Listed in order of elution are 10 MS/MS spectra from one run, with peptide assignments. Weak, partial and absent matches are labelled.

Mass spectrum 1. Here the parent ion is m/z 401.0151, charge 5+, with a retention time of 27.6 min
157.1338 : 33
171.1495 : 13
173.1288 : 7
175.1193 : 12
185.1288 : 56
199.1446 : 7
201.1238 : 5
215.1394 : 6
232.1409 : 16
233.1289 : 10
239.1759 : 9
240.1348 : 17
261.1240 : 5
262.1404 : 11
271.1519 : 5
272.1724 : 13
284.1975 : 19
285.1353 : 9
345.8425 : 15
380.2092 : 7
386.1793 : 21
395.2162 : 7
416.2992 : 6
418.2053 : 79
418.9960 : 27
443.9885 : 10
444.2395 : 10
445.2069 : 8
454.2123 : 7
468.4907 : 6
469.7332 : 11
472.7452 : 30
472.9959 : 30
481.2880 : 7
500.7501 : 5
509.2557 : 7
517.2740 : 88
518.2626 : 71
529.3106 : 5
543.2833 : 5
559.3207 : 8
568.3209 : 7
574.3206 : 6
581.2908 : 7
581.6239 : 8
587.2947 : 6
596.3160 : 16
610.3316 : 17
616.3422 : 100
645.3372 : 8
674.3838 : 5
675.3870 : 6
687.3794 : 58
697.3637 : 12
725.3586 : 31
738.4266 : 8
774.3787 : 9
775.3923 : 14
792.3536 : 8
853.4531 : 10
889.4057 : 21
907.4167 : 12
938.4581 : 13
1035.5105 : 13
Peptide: IDNRPLEKPYIRDEDK
Conf.: strong
Mods: none
Matched intensity: 16%
Cleavages seen: 5 of 15
Interpreted peaks: 262.1404 -> y2+ +DK, 775.3923 -> y6+, 938.4581 -> y7+ +Y, 469.7332 -> y7++, 1035.5105 -> y8+ +P, 518.2626 -> y8++, 345.8425 -> y8+++, 596.3160 -> b5+, 509.2557 -> y8-H2O++, 201.1238 -> a2+, 568.3209 -> a5+

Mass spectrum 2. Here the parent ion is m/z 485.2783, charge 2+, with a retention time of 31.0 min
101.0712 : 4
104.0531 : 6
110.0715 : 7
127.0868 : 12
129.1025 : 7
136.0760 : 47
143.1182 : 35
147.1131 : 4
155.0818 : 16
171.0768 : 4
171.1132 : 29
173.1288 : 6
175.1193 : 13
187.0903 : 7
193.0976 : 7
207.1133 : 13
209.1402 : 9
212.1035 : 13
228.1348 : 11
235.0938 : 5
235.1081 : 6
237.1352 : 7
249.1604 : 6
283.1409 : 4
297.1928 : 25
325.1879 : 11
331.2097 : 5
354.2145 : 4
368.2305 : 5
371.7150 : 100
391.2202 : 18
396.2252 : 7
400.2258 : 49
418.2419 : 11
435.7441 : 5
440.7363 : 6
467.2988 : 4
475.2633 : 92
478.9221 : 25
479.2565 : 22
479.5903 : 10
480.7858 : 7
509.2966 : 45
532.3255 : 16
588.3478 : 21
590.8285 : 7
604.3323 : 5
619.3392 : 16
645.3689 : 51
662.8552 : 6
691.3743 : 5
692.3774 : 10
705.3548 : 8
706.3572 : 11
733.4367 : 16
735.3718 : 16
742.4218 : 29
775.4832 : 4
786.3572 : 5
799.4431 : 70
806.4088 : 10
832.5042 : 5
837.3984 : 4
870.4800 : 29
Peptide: VAGPGLGSGVR
Conf.: very strong
Mods: none
Matched intensity: 61%
Cleavages seen: 9 of 10
Interpreted peaks: 175.1193 -> y1+ +R, 331.2097 -> y3+ +GV, 418.2419 -> y4+ +S, 475.2633 -> y5+ +G, 588.3478 -> y6+ +L, 645.3689 -> y7+ +G, 742.4218 -> y8+ +P, 371.7150 -> y8++, 799.4431 -> y9+ +G, 400.2258 -> y9++, 870.4800 -> y10+ +A, 435.7441 -> y10++, 171.1132 -> b2+ +VA, 228.1348 -> b3+ +G, 325.1879 -> b4+ +P, 391.2202 -> y9-H2O++, 143.1182 -> a2+, 297.1928 -> a4+, 127.0868 -> int(GP-CO), 155.0818 -> int(GP), 212.1035 -> int(GPG), 283.1409 -> int(AGPG)

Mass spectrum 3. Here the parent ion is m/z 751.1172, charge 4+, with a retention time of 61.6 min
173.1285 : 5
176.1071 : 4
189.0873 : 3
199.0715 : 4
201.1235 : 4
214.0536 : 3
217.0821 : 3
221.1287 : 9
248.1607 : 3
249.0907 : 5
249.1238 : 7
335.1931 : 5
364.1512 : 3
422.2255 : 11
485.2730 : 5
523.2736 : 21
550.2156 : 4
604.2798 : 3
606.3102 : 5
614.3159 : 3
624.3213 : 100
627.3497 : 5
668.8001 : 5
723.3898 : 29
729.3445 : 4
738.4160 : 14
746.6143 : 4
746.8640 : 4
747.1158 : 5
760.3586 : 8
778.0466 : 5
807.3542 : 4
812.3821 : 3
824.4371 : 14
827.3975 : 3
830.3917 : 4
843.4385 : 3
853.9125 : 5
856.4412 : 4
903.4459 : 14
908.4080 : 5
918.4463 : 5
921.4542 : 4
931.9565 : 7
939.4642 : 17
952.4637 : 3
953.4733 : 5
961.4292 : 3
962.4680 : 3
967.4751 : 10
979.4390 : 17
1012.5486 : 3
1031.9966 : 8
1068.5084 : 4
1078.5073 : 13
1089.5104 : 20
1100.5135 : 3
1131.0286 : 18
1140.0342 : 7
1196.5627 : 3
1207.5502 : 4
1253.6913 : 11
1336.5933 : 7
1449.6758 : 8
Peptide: FTDADKETAVEEIKEVGAEDTVTTSSTK
Conf.: very strong
Mods: none
Matched intensity: 84%
Cleavages seen: 22 of 27
Protein: CCAAT/enhancer-binding protein zeta (Cebpz, G3HX93)
Location: 645-672
Interpreted peaks: 248.1607 -> y2+ +TK, 335.1931 -> y3+ +S, 422.2255 -> y4+ +S, 523.2736 -> y5+ +T, 624.3213 -> y6+ +T, 723.3898 -> y7+ +V, 824.4371 -> y8+ +T, 939.4642 -> y9+ +D, 1068.5084 -> y10+ +E, 1196.5627 -> y12+ +GA, 962.4680 -> y18++, 918.4463 -> y26+++, 249.1238 -> b2+ +FT, 364.1512 -> b3+ +D, 550.2156 -> b5+ +AD, 807.3542 -> b7+ +KE, 908.4080 -> b8+ +T, 979.4390 -> b9+ +A, 1078.5073 -> b10+ +V, 1207.5502 -> b11+ +E, 604.2798 -> b11++, 1336.5933 -> b12+ +E, 668.8001 -> b12++, 1449.6758 -> b13+ +I, 853.9125 -> b15++ +KE, 903.4459 -> b16++ +V, 931.9565 -> b17++ +G, 967.4751 -> b18++ +A, 1031.9966 -> b19++ +E, 1089.5104 -> b20++ +D, 1140.0342 -> b21++ +T, 760.3586 -> b21+++, 606.3102 -> y6-H2O+, 921.4542 -> y9-H2O+, 953.4733 -> y18-H2O++, 961.4292 -> b9-H2O+, 1131.0286 -> b21-H2O++, 221.1287 -> a2+, 746.6143 -> precursor-H2O++++, 746.8640 -> precursor-NH3++++, 173.1285 -> int(TV-CO), 189.0873 -> int(TS), 199.0715 -> int(TD-H2O), 201.1235 -> int(TV), 217.0821 -> int(TD), 747.1158 -> precursor-NH3++++ isotope

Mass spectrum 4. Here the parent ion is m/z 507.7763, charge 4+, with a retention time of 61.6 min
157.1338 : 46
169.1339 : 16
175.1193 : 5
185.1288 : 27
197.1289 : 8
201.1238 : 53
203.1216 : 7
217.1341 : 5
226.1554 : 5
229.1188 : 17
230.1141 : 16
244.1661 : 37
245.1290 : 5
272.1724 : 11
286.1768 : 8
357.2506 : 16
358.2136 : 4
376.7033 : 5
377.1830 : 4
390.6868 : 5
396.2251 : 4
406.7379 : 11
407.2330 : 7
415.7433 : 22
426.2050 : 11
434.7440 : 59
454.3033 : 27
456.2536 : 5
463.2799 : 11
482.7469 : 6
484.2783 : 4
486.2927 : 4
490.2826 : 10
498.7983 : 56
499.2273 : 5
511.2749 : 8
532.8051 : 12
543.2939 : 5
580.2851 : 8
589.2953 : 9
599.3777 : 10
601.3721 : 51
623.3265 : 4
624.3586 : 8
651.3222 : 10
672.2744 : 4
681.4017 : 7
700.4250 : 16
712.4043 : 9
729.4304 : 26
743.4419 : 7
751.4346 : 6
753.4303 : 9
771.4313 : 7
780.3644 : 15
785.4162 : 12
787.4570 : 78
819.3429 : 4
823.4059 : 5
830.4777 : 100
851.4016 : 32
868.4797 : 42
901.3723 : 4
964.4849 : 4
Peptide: RPPDNAEALPVPFLHAQR
Conf.: very strong
Mods: none
Matched intensity: 24%
Cleavages seen: 11 of 17
Interpreted peaks: 175.1193 -> y1+ +R, 511.2749 -> y4+ +HAQ, 624.3586 -> y5+ +L, 771.4313 -> y6+ +F, 868.4797 -> y7+ +P, 434.7440 -> y7++, 484.2783 -> y8++ +V, 532.8051 -> y9++ +P, 580.2851 -> b5+, 651.3222 -> b6+ +A, 780.3644 -> b7+ +E, 390.6868 -> b7++, 851.4016 -> b8+ +A, 426.2050 -> b8++, 964.4849 -> b9+ +L, 482.7469 -> b9++, 623.3265 -> a6+, 823.4059 -> a8+, 358.2136 -> int(PFL)
Likely interfering peptide: ALTQFPLPK (2+, m/z 507.80): 185.1288 -> b2+, 244.1661 -> y2+, 286.1768 -> b3+, 357.2506 -> y3+, 454.3033 -> y4+, 601.3721 -> y5+, 729.4304 -> y6+, 830.4777 -> y7+

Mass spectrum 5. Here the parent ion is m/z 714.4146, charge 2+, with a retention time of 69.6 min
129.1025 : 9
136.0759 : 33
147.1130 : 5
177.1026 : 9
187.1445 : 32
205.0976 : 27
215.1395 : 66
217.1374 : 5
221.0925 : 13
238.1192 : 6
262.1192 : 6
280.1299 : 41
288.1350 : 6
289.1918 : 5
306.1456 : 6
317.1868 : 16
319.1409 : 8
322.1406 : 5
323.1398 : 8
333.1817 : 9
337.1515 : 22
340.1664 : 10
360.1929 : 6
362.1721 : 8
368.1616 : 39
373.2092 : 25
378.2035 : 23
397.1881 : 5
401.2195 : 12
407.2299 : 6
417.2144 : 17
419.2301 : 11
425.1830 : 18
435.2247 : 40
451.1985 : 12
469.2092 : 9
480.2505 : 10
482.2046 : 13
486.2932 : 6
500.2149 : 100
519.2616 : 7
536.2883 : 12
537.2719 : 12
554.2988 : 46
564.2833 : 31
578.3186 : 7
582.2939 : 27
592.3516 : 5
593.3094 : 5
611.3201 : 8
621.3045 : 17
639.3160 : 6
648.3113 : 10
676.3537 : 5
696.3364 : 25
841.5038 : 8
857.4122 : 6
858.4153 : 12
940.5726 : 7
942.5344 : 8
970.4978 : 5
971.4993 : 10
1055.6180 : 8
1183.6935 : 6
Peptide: LMDKVELLLPEK
Conf.: strong
Mods: none
Matched intensity: 9%
Cleavages seen: 6 of 11
Interpreted peaks: 147.1130 -> y1+ +K, 373.2092 -> y3+ +PE, 486.2932 -> y4+ +L, 841.5038 -> y7+ +ELL, 940.5726 -> y8+ +V, 1183.6935 -> y10+ +DK, 592.3516 -> y10++, 942.5344 -> b8+, 1055.6180 -> b9+ +L, 129.1025 -> y1-H2O+, 217.1374 -> a2+

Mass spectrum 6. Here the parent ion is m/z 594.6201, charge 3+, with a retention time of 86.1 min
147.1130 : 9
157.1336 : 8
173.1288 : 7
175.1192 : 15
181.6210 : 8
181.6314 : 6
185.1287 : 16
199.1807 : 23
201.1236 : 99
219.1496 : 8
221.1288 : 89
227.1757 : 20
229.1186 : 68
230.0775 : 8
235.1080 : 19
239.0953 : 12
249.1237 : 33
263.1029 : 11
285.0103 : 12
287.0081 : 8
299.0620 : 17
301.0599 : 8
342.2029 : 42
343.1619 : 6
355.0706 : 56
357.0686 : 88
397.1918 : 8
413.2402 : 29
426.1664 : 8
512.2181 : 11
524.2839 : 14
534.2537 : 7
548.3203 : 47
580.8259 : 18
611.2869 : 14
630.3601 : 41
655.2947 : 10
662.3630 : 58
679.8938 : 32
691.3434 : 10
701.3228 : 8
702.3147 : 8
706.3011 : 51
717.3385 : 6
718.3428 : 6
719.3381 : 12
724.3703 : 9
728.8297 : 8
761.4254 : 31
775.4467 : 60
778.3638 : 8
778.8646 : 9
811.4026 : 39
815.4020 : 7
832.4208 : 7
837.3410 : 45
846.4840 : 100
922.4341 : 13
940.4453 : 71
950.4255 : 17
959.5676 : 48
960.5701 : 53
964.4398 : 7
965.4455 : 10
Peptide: NDLGVGYLLMGDNDSAK
Conf.: very strong
Mods: none
Matched intensity: 18%
Cleavages seen: 8 of 16
Interpreted peaks: 147.1130 -> y1+ +K, 534.2537 -> y5+, 706.3011 -> y7+ +GD, 837.3410 -> y8+ +M, 950.4255 -> y9+ +L, 230.0775 -> b2+ +ND, 343.1619 -> b3+ +L, 719.3381 -> b7+, 832.4208 -> b8+ +L, 201.1236 -> y2-NH3+, 701.3228 -> b7-H2O+, 702.3147 -> b7-NH3+, 815.4020 -> b8-NH3+, 691.3434 -> a7+
Likely interfering peptide: DIIALNPLYR (2+, m/z 594.35): 175.1192 -> y1+, 229.1186 -> b2+, 342.2029 -> b3+, 413.2402 -> b4+, 548.3203 -> y4+, 662.3630 -> y5+, 775.4467 -> y6+, 846.4840 -> y7+, 959.5676 -> y8+

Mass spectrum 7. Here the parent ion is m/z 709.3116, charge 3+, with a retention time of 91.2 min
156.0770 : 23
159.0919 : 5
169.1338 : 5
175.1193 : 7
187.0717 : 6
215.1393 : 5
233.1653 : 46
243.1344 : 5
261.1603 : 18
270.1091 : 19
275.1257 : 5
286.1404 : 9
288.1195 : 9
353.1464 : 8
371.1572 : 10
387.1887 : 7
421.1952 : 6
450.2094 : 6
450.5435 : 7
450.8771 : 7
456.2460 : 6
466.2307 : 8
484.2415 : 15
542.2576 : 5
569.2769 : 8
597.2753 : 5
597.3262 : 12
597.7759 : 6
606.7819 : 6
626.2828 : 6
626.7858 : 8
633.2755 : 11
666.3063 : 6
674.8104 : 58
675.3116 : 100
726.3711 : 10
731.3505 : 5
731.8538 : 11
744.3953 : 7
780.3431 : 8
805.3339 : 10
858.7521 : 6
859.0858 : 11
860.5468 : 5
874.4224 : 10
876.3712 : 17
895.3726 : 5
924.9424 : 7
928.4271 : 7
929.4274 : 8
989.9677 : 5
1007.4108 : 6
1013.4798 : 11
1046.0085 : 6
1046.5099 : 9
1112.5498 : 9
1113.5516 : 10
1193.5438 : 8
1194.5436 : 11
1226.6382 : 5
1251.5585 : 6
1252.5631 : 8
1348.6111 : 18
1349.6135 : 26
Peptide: ENPVGSFWTTMAEEDEQR
Conf.: weak
Interpreted peaks: 175.1193 -> y1+ +R, 805.3339 -> y6+, 876.3712 -> y7+ +A, 1007.4108 -> y8+ +M, 159.0919 -> imm(W)
Likely interfering peptide: IFPGDTILETGEVIPPMKDFPDQHH (4+, m/z 709.10): 156.0770 -> y1+, 261.1603 -> b2+, 421.1952 -> y3+, 633.2755 -> y5+, 744.3953 -> b7+, 780.3431 -> y6+, 895.3726 -> y7+, 1251.5585 -> y10+, 1348.6111 -> y11+

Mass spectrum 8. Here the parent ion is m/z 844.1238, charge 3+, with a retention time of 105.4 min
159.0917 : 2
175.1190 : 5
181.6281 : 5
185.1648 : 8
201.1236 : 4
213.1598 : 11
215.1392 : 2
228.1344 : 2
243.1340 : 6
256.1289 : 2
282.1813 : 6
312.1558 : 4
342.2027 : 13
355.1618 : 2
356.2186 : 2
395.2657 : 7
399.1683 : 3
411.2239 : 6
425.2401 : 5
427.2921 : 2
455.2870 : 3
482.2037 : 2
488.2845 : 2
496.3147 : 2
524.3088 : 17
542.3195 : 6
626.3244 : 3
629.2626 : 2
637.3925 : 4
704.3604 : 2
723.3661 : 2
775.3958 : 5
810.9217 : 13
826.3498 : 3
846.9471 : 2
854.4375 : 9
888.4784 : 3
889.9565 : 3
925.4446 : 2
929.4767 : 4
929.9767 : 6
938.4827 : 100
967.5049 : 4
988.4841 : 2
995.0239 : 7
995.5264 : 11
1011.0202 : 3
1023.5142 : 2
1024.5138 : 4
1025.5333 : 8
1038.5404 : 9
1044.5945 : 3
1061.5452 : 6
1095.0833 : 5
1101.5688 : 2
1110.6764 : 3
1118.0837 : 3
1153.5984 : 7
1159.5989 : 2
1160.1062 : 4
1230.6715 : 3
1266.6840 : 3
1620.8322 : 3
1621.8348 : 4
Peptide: VLELSIPASPEQIQHLASEIAER
Conf.: very strong
Mods: none
Matched intensity: 77%
Cleavages seen: 16 of 22
Protein: Laminin subunit beta-2 (Lamb2, G3IB69)
Location: 1542-1564
Interpreted peaks: 175.1190 -> y1+ +R, 488.2845 -> y4+ +IAE, 704.3604 -> y6+ +SE, 775.3958 -> y7+ +A, 888.4784 -> y8+ +L, 1025.5333 -> y9+ +H, 1153.5984 -> y10+ +Q, 1266.6840 -> y11+ +I, 1620.8322 -> y14+ +PEQ, 810.9217 -> y14++, 854.4375 -> y15++ +S, 889.9565 -> y16++ +A, 938.4827 -> y17++ +P, 995.0239 -> y18++ +I, 1038.5404 -> y19++ +S, 1095.0833 -> y20++ +L, 1159.5989 -> y21++ +E, 213.1598 -> b2+ +VL, 342.2027 -> b3+ +E, 455.2870 -> b4+ +L, 542.3195 -> b5+ +S, 929.4767 -> y17-H2O++, 929.9767 -> y17-NH3++, 524.3088 -> b5-H2O+, 637.3925 -> b6-H2O+, 185.1648 -> a2+, 427.2921 -> a4+, 201.1236 -> int(LS), 215.1392 -> int(LE-CO), 243.1340 -> int(LE), 256.1289 -> int(PAS), 282.1813 -> int(IPA), 355.1618 -> int(PEQ), 356.2186 -> int(LEL), 995.5264 -> y18++ isotope, 1160.1062 -> y21++ isotope, 1621.8348 -> y14+ isotope

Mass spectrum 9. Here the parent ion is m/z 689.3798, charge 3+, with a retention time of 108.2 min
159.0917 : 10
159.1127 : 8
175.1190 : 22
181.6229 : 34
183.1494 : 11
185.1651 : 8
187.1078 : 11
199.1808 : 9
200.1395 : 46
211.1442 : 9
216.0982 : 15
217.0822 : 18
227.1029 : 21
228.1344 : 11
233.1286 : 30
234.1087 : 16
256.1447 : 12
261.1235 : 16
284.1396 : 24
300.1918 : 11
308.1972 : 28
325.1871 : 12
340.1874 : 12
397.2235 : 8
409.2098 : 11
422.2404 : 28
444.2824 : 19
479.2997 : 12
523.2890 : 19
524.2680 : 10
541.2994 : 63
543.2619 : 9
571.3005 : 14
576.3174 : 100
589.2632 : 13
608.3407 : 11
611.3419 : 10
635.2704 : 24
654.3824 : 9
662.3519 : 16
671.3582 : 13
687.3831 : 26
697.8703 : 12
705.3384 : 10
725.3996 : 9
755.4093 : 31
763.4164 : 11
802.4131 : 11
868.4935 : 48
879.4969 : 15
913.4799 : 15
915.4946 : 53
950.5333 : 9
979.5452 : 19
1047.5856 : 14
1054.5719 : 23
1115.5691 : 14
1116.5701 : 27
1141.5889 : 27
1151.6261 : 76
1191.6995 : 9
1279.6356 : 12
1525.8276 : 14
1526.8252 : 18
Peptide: LDPHPELLPELSALPPINT
Conf.: strong
Mods: none
Matched intensity: 42%
Cleavages seen: 8 of 18
Interpreted peaks: 234.1087 -> y2+ +NT, 541.2994 -> y5+ +PPI, 654.3824 -> y6+ +L, 1054.5719 -> y10+, 1151.6261 -> y11+ +P, 802.4131 -> b7+, 915.4946 -> b8+ +L, 1141.5889 -> b10+ +PE, 571.3005 -> b10++, 671.3582 -> b12++ +LS, 1525.8276 -> b14+ +AL, 763.4164 -> b14++, 216.0982 -> y2-H2O+, 217.0822 -> y2-NH3+, 523.2890 -> y5-H2O+, 524.2680 -> y5-NH3+, 662.3519 -> b12-H2O++, 697.8703 -> b13-H2O++, 308.1972 -> int(LPP), 340.1874 -> int(PEL), 422.2404 -> int(PPIN), 611.3419 -> int(PELSAL), 687.3831 -> int(PHPELL), 1526.8252 -> b14+ isotope
Likely interfering peptide: NLPWLFTFNVK (2+, m/z 689.88): 228.1344 -> b2+, 325.1871 -> b3+, 608.3407 -> y5+, 755.4093 -> y6+, 868.4935 -> y7+

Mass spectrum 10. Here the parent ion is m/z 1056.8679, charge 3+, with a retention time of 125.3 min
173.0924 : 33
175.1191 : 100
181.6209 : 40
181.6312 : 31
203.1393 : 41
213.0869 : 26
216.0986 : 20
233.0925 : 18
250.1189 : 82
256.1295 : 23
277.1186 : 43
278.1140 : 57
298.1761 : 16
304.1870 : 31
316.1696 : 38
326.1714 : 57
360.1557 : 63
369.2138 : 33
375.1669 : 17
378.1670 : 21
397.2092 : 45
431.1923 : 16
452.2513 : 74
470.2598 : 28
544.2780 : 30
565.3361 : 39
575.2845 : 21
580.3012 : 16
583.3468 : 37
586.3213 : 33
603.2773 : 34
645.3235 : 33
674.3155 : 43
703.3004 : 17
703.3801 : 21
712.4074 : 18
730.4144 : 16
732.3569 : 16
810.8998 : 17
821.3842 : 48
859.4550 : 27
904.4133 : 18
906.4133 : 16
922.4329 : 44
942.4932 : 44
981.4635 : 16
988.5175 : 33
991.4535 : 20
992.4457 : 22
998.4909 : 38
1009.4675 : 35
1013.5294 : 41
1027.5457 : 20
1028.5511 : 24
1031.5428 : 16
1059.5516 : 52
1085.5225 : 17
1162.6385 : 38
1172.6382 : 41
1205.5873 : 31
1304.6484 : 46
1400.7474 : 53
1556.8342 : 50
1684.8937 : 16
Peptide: NYPDIAFTSPVVTNTSNGQPSALTIFETAL
Conf.: strong
Mods: none
Matched intensity: 48%
Cleavages seen: 13 of 29
Interpreted peaks: 203.1393 -> y2+ +AL, 304.1870 -> y3+ +T, 580.3012 -> y5+ +FE, 1162.6385 -> y11+, 278.1140 -> b2+ +NY, 375.1669 -> b3+ +P, 603.2773 -> b5+ +DI, 674.3155 -> b6+ +A, 821.3842 -> b7+ +F, 922.4329 -> b8+ +T, 1009.4675 -> b9+ +S, 1205.5873 -> b11+ +PV, 1304.6484 -> b12+ +V, 904.4133 -> b8-H2O+, 991.4535 -> b9-H2O+, 992.4457 -> b9-NH3+, 250.1189 -> a2+, 575.2845 -> a5+, 981.4635 -> a9+, 256.1295 -> int(PSA), 326.1714 -> int(PDI), 360.1557 -> int(FET-H2O), 369.2138 -> int(PSAL), 378.1670 -> int(FET), 397.2092 -> int(PDIA), 470.2598 -> int(PSALT), 544.2780 -> int(PDIAF), 583.3468 -> int(PSALTI), 645.3235 -> int(PDIAFT)

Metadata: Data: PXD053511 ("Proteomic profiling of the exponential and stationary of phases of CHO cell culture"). The material is from Cricetulus griseus. Sample details: strain: CHO-K1GS (non-antibody producing); material: cell pellet; medium: CD FortiCHO with 4 mM L-glutamine; treatment: cycloheximide before harvest; dose: 100 µg/ml for 5 min; time: 96 h (exponential phase). The protease here was trypsin. Fragmentation: HCD; instrument: Orbitrap Eclipse.